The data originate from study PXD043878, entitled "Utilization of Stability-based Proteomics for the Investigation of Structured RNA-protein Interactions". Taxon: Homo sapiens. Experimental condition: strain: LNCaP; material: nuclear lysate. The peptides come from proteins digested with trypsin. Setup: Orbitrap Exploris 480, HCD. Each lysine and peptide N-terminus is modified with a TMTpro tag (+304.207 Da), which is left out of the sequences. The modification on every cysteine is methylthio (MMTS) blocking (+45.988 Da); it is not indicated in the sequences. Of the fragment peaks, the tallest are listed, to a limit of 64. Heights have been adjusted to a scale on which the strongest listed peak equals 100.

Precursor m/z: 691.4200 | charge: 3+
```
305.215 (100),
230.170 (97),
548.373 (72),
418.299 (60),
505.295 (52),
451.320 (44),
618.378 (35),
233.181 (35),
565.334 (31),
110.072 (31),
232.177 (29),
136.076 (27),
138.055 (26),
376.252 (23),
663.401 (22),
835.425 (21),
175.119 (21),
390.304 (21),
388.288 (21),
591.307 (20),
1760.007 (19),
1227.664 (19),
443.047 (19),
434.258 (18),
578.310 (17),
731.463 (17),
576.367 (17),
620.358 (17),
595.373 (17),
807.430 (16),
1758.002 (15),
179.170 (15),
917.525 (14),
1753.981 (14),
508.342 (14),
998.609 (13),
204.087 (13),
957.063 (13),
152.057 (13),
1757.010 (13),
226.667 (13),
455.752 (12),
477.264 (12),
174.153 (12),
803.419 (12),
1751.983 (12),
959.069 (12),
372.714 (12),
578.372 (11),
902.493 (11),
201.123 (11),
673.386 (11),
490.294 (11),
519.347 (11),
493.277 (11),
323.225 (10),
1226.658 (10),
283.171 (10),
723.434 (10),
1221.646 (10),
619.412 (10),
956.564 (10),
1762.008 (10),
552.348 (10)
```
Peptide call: AEIIADKQSGK
Confidence: 0.99
Chemical formula: C73[13C]21H161N17[15N]6O27 | Theoretical neutral mass: 2071.2459 Da | Matched intensity: 25% | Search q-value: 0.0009 | Protein: Heterogeneous nuclear ribonucleoprotein A0 (HNRNPA0, Q13151)
Peak identities:
```
305.215 (100) tag ion,
230.170 (97) ?,
548.373 (72) ?,
418.299 (60) ?,
505.295 (52) b2,
451.320 (44) y1,
618.378 (35) b3,
233.181 (35) ?,
565.334 (31) ?,
110.072 (31) ?,
232.177 (29) ?,
136.076 (27) ?,
138.055 (26) ?,
376.252 (23) b1,
663.401 (22) ?,
835.425 (21) ?,
175.119 (21) ?,
390.304 (21) ?,
388.288 (21) ?,
591.307 (20) ?,
1760.007 (19) ?,
1227.664 (19) ?,
443.047 (19) ?,
434.258 (18) ?,
578.310 (17) ?,
731.463 (17) b4,
576.367 (17) ?,
620.358 (17) ?,
595.373 (17) y3,
807.430 (16) ?,
1758.002 (15) ?,
179.170 (15) ?,
917.525 (14) b6,
1753.981 (14) ?,
508.342 (14) y2,
998.609 (13) ?,
204.087 (13) ?,
957.063 (13) ?,
152.057 (13) ?,
1757.010 (13) ?,
226.667 (13) ?,
455.752 (12) ?,
477.264 (12) ?,
174.153 (12) ?,
803.419 (12) ?,
1751.983 (12) ?,
959.069 (12) ?,
372.714 (12) ?,
578.372 (11) y5^2+,
902.493 (11) ?,
201.123 (11) ?,
673.386 (11) ?,
490.294 (11) ?,
519.347 (11) ?,
493.277 (11) ?,
323.225 (10) ?,
1226.658 (10) ?,
283.171 (10) ?,
723.434 (10) y4,
1221.646 (10) ?,
619.412 (10) ?,
956.564 (10) ?,
1762.008 (10) ?,
552.348 (10) ?
```